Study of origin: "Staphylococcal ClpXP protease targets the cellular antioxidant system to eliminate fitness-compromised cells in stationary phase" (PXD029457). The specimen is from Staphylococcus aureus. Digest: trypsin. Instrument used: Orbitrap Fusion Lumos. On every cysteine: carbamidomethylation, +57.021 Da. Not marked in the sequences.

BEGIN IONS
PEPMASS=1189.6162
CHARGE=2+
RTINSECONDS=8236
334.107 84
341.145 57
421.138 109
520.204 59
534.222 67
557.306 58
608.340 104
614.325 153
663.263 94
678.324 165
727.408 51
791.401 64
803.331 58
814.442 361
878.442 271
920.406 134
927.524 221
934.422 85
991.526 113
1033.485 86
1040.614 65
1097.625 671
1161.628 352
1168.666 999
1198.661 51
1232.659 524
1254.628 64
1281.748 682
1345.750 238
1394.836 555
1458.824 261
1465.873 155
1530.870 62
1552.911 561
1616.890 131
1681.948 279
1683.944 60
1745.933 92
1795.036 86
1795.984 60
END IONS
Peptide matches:
1. VSGEM[Oxidation]LESALIAGLISIGAEVM[Oxidation]R [near certain]
Mods: oxidation on M5 and oxidation on M22 | Chemical formula: C101H176N26O35S2 | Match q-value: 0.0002 | Species: Staphylococcus aureus | Neutral mass: 2377.218 Da
Explained peaks: internal GEM[Oxidation] at 334.107, internal SGEM[Oxidation] at 421.138, b(5)+ at 520.204, y(5)-CH4SO+ at 557.306, y(6)-CH4SO+ at 614.325, y(6)+ at 678.324, y(7)-CH4SO+ at 727.408, y(7)+ at 791.401, y(8)-CH4SO+ at 814.442, y(8)+ at 878.442, b(9)+ at 920.406, y(9)-CH4SO+ at 927.524, y(9)+ at 991.526, b(10)+ at 1033.485, y(10)-CH4SO+ at 1040.614, y(11)-CH4SO+ at 1097.625, y(11)+ at 1161.628, y(12)-CH4SO+ at 1168.666, y(12)+ at 1232.659, y(13)-CH4SO+ at 1281.748, y(13)+ at 1345.750, y(14)-CH4SO+ at 1394.836, y(14)+ at 1458.824, y(15)-CH4SO+ at 1465.873, y(16)-CH4SO+ at 1552.911, y(16)+ at 1616.890, y(17)-CH4SO+ at 1681.948, y(17)+ at 1745.933, y(18)-CH4SO+ at 1795.036